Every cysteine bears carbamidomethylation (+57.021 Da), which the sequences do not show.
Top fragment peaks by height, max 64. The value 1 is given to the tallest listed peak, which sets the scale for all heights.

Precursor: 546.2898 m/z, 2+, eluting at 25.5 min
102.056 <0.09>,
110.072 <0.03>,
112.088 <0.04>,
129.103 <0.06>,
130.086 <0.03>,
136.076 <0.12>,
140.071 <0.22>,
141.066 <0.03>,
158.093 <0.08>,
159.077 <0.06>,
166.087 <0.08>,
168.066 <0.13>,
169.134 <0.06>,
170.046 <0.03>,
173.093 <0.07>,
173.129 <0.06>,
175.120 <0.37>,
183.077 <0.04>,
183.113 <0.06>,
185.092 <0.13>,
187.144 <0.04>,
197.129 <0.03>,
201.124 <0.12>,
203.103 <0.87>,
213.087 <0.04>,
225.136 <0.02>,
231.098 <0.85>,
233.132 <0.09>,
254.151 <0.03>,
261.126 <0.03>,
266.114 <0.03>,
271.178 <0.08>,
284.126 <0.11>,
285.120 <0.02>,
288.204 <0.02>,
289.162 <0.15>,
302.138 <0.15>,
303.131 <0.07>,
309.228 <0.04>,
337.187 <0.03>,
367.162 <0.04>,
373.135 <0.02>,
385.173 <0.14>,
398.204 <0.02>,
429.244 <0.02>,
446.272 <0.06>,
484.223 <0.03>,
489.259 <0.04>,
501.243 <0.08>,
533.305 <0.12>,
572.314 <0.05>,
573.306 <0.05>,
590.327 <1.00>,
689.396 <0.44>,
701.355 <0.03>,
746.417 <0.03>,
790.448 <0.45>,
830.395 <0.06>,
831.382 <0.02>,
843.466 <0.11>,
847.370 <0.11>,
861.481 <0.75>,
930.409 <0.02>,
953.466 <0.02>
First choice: TEATVGSSALR
How sure: 0.99
Calculated mass: 1090.5619 Da; Share of listed intensity explained: 76%; Backbone bonds with an ion: 8 of 10; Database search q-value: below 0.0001; Order not fixed by the main ion series: T1-E2, S8-A9
Ion assignments:
102.06 immonium E
112.09 immonium R-NH3
141.07 internal SA-H2O
158.09 y1-NH3
159.08 internal SA
173.09 internal AT
173.13 internal TV-CO
175.12 y1
183.11 internal TV-H2O
201.12 internal TV
203.10 a2
213.09 b2-H2O
231.10 b2
271.18 y2-NH3
284.13 b3-H2O
288.20 y2
302.14 b3
303.13 internal GSSA
385.17 b4-H2O
429.24 y4-NH3
446.27 y4
533.31 y5
572.31 y6-H2O
573.31 y6-NH3
590.33 y6
689.40 y7
790.45 y8
843.47 y9-H2O
861.48 y9

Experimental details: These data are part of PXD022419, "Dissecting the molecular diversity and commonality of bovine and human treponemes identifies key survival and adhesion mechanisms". Digest: trypsin. Acquired on Q Exactive.